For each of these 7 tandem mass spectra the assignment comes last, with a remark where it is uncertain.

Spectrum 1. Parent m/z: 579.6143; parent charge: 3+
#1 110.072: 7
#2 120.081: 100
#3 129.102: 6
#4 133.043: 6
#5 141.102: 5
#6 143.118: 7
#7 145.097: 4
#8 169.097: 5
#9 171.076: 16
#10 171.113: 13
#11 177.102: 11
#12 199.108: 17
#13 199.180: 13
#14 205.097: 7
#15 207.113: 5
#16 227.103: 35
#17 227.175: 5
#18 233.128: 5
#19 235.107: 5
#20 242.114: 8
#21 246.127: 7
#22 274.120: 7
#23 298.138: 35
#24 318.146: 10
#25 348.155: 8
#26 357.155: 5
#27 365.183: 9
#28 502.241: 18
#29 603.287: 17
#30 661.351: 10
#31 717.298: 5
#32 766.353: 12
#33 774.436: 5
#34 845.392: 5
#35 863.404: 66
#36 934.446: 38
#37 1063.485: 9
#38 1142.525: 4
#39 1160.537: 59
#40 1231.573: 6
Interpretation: LGFSTAPEAPYTHW(diox)K
Confidence in the match: 90%
Calculated mass: 1735.8206 Da; Stretches of unproven order: L1-G2, F3-T5, W14-K15
Assignments:
365.183 y2
502.241 y3
603.287 y4
766.353 y5
863.404 y6
934.446 y7
1063.485 y8
1160.537 y9
1231.573 y10
171.113 b2
129.102 y1-H2O
348.155 y2-NH3
845.392 y6-H2O
1142.525 y9-H2O
143.118 a2
141.102 internal AP-CO
169.097 internal AP
177.102 internal GF-CO
199.108 internal PE-CO
205.097 internal GF
207.113 internal FS-CO
227.103 internal PE
235.107 internal FS
298.138 internal APE
717.298 internal PYTHW(diox)
110.072 H immonium
120.081 F immonium

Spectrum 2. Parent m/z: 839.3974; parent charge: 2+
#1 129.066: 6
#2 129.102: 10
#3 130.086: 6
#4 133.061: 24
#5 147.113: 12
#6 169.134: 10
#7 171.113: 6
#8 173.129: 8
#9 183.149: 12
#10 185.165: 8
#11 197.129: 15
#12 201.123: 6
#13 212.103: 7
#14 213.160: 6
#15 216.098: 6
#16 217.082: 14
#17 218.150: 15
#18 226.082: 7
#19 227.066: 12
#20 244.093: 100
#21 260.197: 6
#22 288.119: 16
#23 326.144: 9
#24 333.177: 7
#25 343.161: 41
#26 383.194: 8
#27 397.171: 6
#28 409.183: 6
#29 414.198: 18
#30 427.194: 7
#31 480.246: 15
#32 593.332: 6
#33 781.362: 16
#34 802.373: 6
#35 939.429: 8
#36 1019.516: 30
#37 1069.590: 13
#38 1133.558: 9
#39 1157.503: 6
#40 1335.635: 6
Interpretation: N(deam)QVAMNPNNTIFDAK
Confidence in the match: 90%
Other candidates: NQ(deam)VAMNPNNTIFDAK (10%)
Same sequence; the site is what is uncertain.
Calculated mass: 1676.7828 Da; Stretches of unproven order: N1-Q2, P7-T10
Assignments (top candidate):
147.113 y1
218.150 y2
333.177 y3
480.246 y4
593.332 y5
1019.516 y9
1133.558 y10
1335.635 y12
244.093 b2
343.161 b3
414.198 b4
129.102 y1-H2O
130.086 y1-NH3
201.123 y2-NH3
226.082 b2-H2O
227.066 b2-NH3
397.171 b4-NH3
216.098 a2
171.113 internal VA
212.103 internal NP
326.144 internal NPN
427.194 internal PNNT

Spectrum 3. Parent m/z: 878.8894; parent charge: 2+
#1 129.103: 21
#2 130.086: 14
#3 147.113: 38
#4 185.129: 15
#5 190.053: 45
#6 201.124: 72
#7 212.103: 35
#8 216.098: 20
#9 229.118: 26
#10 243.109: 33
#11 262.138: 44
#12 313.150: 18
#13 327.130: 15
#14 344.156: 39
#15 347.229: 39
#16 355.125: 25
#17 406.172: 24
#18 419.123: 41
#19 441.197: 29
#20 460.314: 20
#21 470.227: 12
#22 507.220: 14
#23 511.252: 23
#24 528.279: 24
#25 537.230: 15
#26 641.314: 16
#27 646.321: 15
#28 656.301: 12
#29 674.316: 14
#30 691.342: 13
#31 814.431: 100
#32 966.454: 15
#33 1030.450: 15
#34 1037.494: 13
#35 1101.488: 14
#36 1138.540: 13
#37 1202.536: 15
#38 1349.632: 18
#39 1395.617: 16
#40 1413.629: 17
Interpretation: DLDPNTANM(diox)QSLYDK
Confidence in the match: 85%
Calculated mass: 1755.7621 Da; Protein match: Rab GDP dissociation inhibitor (LOC118263272, A0A2H1WXM1); Location: 159-173; Stretches of unproven order: D1-L2, N8-Y13
Assignments:
147.113 y1
262.138 y2
1030.450 y8
1101.488 y9
1202.536 y10
1413.629 y12
229.118 b2
441.197 b4
129.103 y1-H2O
130.086 y1-NH3
507.220 y8-NH3++
1395.617 y12-H2O
537.230 b5-H2O
201.124 a2
313.150 internal PNT
327.130 internal DPN

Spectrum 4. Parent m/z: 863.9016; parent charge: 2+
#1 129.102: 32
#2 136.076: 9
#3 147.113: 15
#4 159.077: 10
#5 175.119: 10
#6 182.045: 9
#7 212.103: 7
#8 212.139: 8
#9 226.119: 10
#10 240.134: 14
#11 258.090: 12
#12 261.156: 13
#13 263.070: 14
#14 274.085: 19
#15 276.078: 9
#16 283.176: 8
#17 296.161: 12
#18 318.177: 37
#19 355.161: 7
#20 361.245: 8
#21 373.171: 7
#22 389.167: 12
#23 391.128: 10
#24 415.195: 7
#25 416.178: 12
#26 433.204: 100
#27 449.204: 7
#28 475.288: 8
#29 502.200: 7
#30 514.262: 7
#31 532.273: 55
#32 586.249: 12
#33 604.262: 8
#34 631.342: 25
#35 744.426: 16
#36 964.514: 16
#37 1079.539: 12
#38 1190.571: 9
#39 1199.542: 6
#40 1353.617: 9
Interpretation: GTVDM(ox)QDGYLVVN(deam)GNK
Confidence in the match: 99%
Calculated mass: 1725.7880 Da; Protein match: Glyceraldehyde-3-phosphate dehydrogenase (LOC118271716, A0A0K2CTV2); Location: 55-70; Stretches of unproven order: G1-T2, V3-D4, M5-Q6, G8-Y9
Assignments:
147.113 y1
261.156 y2
318.177 y3
433.204 y4
532.273 y5
631.342 y6
744.426 y7
964.514 y9
1079.539 y10
159.077 b2
373.171 b4
129.102 y1-H2O
415.195 y4-H2O
416.178 y4-NH3
1190.571 y11-NH3
240.134 b3-H2O
355.161 b4-H2O
502.200 b5-H2O
263.070 internal DM(ox)
391.128 internal DM(ox)Q
449.204 internal DGYL
136.076 Y immonium

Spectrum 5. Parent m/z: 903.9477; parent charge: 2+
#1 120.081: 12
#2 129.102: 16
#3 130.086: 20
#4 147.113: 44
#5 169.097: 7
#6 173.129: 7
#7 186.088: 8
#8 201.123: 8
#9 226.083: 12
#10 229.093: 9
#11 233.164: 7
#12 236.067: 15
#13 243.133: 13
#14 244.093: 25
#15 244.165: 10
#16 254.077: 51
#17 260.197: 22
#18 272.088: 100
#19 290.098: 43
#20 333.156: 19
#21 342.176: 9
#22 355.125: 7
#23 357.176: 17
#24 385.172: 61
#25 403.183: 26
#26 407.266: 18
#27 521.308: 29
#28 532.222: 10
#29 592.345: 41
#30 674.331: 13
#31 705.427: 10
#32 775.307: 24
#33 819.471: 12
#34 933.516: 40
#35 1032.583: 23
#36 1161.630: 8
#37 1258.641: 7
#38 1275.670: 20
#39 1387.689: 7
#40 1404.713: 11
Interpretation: (fo)-SSSLENEVNNIANFIK
Confidence in the match: 85%
Calculated mass: 1805.8796 Da; Stretches of unproven order: S1-S3
Assignments:
147.113 y1
260.197 y2
407.266 y3
521.308 y4
592.345 y5
705.427 y6
819.471 y7
933.516 y8
1032.583 y9
1161.630 y10
1275.670 y11
1404.713 y12
290.098 b3
403.183 b4
532.222 b5
775.307 b7
129.102 y1-H2O
130.086 y1-NH3
1258.641 y11-NH3
1387.689 y12-NH3
272.088 b3-H2O
385.172 b4-H2O
173.129 internal SL-CO
186.088 internal AN
201.123 internal SL
226.083 internal EN-H2O
229.093 internal NN
243.133 internal LE
244.093 internal EN
333.156 internal ANF
342.176 internal NNI
357.176 internal LEN
120.081 F immonium

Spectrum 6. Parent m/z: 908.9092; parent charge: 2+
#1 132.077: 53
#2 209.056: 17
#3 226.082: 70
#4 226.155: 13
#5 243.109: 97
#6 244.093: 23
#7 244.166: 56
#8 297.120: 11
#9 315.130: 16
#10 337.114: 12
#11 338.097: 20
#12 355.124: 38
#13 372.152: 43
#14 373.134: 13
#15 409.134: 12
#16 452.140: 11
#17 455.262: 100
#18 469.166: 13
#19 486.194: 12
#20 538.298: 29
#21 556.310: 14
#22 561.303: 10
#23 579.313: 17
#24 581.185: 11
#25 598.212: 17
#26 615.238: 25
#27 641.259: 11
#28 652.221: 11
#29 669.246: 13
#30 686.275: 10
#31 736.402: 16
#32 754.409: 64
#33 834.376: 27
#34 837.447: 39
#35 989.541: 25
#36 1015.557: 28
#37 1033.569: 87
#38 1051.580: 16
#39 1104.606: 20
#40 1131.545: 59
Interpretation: NQENEAPVT(ph)PTTPNPK
Confidence in the match: 85%
Other candidates: NQENEAPVTPT(ph)TPNPK (5%); NQENEAPVTPTT(ph)PNPK (5%)
Same sequence; the site is what is uncertain.
Calculated mass: 1815.8040 Da; Stretches of unproven order: N1-Q2, P7-T9, P10-T11, P13-N14, P15-K16
Assignments (top candidate):
244.166 y2
455.262 y4
556.310 y5
754.409 y7
1131.545 y10
243.109 b2
372.152 b3
486.194 b4
615.238 b5
686.275 b6
226.155 y2-H2O
538.298 y5-H2O
736.402 y7-H2O
837.447 y8-H3PO4
1033.569 y10-H3PO4
1104.606 y11-H3PO4
226.082 b2-NH3
355.124 b3-NH3
469.166 b4-NH3
598.212 b5-NH3
669.246 b6-NH3
244.093 internal EN
297.120 internal NEA-H2O
315.130 internal NEA
373.134 internal ENE

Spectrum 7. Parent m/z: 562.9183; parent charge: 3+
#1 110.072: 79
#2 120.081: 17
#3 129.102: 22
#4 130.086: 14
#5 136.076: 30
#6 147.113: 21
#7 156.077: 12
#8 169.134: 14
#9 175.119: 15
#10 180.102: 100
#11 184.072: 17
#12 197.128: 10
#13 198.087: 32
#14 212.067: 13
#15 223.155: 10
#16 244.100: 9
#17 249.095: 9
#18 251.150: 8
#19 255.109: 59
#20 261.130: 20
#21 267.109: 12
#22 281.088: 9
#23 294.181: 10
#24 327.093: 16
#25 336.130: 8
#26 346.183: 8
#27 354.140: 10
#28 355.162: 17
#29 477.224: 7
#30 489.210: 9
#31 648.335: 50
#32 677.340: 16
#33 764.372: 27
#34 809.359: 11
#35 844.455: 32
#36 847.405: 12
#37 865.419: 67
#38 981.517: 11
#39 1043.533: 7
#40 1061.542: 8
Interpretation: GN(-nh3)GDYSEHPVPEQFK
Confidence in the match: 70%
Assignments:
147.113 y1
294.181 y2
648.335 y5
844.455 y7
981.517 y8
212.067 b3
327.093 b4
129.102 y1-H2O
130.086 y1-NH3
184.072 a3
336.130 internal SEH-H2O
354.140 internal SEH
355.162 internal PEQ
110.072 H immonium
120.081 F immonium
136.076 Y immonium

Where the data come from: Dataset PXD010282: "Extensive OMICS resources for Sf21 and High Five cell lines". Species in the dataset: Spodoptera frugiperda and Trichoplusia ni. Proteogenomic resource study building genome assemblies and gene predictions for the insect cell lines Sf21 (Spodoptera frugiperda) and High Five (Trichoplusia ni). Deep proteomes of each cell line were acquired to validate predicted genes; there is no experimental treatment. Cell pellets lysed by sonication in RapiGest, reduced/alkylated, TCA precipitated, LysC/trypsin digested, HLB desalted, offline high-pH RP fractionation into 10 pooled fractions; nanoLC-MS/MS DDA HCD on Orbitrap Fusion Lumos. The digesting enzyme was trypsin. The peak lists were processed by MaxQuant, which moves fragments of known charge to their 1+ m/z.